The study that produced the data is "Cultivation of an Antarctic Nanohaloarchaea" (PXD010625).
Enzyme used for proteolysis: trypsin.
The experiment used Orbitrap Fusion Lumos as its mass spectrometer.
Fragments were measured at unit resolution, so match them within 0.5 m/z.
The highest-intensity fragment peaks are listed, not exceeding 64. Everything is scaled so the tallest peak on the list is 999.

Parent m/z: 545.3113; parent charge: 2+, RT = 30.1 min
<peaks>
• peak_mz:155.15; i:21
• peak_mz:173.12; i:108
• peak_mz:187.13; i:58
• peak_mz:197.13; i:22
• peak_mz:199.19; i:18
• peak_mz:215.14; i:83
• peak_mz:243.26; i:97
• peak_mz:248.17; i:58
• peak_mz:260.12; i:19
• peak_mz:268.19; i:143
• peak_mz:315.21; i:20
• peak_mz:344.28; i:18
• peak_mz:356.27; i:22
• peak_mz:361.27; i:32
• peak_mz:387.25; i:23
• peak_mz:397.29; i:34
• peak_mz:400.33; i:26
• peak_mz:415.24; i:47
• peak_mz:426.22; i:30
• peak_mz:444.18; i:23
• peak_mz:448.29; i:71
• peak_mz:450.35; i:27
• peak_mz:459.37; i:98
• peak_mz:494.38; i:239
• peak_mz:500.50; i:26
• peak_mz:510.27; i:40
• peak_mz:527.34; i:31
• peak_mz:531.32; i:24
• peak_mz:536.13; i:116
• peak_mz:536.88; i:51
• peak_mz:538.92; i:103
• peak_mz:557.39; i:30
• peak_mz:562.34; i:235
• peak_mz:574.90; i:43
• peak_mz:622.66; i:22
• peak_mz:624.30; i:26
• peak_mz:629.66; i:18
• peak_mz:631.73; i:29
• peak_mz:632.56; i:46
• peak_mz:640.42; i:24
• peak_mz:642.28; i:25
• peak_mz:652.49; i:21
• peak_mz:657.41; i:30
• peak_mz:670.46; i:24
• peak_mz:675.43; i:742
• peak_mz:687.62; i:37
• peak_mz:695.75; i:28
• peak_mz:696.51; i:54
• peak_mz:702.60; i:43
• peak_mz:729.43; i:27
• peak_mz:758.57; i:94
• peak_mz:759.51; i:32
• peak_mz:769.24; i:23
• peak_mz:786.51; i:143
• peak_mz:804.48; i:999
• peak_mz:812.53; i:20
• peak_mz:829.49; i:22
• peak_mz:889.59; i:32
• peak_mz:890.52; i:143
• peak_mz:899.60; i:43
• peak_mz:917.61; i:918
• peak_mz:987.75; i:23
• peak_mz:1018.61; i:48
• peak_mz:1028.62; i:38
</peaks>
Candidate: ATLELNSITK
Confidence in the match: very strong
Mods: none
Elemental formula: C47H84N12O17
Precursor error: +0.3 ppm
Explained intensity: 70%
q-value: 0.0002
Measured neutral mass: 1088.608 Da
Residues whose order the peaks leave open: T9-K10
Fragment matches: 248.17 is y2 +TK, 361.27 is y3 +I, 448.29 is y4 +S, 562.34 is y5 +N, 675.43 is y6 +L, 804.48 is y7 +E, 917.61 is y8 +L, 459.37 is y8(2+), 1018.61 is y9 +T, 173.12 is b2 +AT, 415.24 is b4 +LE, 642.28 is b6 +LN, 729.43 is b7 +S, 344.28 is y3-NH3, 657.41 is y6-H2O, 786.51 is y7-H2O, 899.60 is y8-H2O, 155.15 is b2-H2O, 268.19 is b3-H2O, 397.29 is b4-H2O, 510.27 is b5-H2O, 624.30 is b6-H2O, 387.25 is a4, 536.13 is precursor-H2O(2+)